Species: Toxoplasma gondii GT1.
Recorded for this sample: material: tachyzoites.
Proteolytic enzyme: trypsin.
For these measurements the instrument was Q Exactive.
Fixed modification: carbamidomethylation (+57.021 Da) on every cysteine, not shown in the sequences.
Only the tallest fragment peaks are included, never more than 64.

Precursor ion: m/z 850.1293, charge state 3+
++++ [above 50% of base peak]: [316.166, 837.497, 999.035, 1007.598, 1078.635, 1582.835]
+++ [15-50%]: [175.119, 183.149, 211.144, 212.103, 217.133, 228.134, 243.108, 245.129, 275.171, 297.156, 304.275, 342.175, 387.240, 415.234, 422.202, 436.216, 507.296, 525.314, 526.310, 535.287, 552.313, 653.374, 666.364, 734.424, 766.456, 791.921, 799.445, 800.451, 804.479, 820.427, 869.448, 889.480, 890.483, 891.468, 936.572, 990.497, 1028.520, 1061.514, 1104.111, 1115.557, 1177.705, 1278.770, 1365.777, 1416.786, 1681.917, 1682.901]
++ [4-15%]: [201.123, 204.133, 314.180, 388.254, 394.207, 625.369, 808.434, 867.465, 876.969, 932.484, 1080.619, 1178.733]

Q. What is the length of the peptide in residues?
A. Length: 26 residues.

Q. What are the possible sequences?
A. VAGNPLPFAVGCSTVAAVALQHLAGK - 99%

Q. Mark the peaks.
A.
183.149  internal-PL-CO
201.123  internal-TV
204.133  y2
211.144  internal-PL
212.103  internal-NP
217.133  internal-PF-CO
228.134  b3
243.108  internal-AGN
245.129  internal-PF
275.171  y3
314.180  a4
316.166  internal-PFA
342.175  b4
388.254  y4
415.234  internal-PFAV
422.202  b5-NH3
525.314  y5
535.287  b6-NH3
552.313  b6
625.369  internal-PLPFAV
653.374  y6
766.456  y7
791.921  y16(2+)
837.497  y8
867.465  b9
876.969  y18(2+)
936.572  y9
999.035  y20(2+)
1007.598  y10
1078.635  y11
1104.111  y22(2+)
1177.705  y12
1278.770  y13
1365.777  y14
1582.835  y16
1681.917  y17

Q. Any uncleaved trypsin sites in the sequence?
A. None present.

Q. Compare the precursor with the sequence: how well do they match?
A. We calculate m/z 850.1283, so the error is +1.1 ppm.

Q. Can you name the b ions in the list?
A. b3, b4, b6 and b9.